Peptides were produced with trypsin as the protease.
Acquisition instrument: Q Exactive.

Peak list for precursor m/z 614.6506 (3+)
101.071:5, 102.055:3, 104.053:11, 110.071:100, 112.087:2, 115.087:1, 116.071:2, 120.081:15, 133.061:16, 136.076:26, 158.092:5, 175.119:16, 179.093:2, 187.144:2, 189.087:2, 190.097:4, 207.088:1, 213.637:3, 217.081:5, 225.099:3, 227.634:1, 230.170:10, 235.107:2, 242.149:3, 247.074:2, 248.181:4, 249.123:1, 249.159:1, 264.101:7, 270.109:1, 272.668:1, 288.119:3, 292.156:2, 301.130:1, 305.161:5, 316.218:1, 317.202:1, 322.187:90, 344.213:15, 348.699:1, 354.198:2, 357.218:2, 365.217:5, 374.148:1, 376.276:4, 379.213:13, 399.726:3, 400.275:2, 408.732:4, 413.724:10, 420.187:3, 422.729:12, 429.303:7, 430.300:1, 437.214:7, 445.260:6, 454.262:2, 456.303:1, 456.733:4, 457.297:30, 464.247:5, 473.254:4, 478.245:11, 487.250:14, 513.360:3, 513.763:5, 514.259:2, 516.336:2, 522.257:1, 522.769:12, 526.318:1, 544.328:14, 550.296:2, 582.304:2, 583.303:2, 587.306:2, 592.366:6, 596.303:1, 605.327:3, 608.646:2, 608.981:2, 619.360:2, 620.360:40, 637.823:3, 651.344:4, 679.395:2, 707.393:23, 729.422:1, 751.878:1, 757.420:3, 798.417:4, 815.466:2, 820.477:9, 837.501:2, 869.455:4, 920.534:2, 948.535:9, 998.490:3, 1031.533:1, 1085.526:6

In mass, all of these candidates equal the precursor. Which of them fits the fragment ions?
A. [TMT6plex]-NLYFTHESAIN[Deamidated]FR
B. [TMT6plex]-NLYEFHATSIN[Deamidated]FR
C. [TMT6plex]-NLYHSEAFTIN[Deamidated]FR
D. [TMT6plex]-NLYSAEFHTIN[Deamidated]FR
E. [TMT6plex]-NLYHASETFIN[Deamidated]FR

[TMT6plex]-NLYHSEAFTIN[Deamidated]FR, candidate C. A count of matched b and y ions gives 7 for A, 7 for B, 18 for C, 10 for D and 12 for E.

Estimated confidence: firm
Fragment ions: immonium E (102.055); immonium H (110.071); immonium R-NH3 (112.087); immonium F (120.081); immonium Y (136.076); y(1)-NH3+ (158.092); y(1)+ (175.119); int(SE-CO) (189.087); int(HS-H2O) (207.088); int(SE) (217.081); int(HS) (225.099); whole tag (230.170); int(FT) (249.123); int(SEA-H2O) (270.109); int(SEA) (288.119); int(YH) (301.130); y(2)-NH3+ (305.161); a(1)+ (316.218); y(2)+ (322.187); b(1)+ (344.213); b(4)++ (379.213); b(5)-H2O++ (413.724); y(3)-NH3+ (420.187); b(5)++ (422.729); a(2)+ (429.303); y(3)+ (437.214); b(2)+ (457.297); b(6)-H2O++ (478.245); b(6)++ (487.250); b(7)-H2O++ (513.763); b(7)-NH3++ (514.259); b(7)++ (522.769); y(4)+ (550.296); a(3)+ (592.366); b(8)++ (596.303); parent-H2O+++ (608.646); parent-NH3+++ (608.981); b(3)+ (620.360); b(9)-H2O++ (637.823); y(5)+ (651.344); a(4)+ (729.422); b(11)-H2O++ (751.878); b(4)+ (757.420); y(6)+ (798.417); y(7)+ (869.455); y(8)+ (998.490); y(9)+ (1085.526)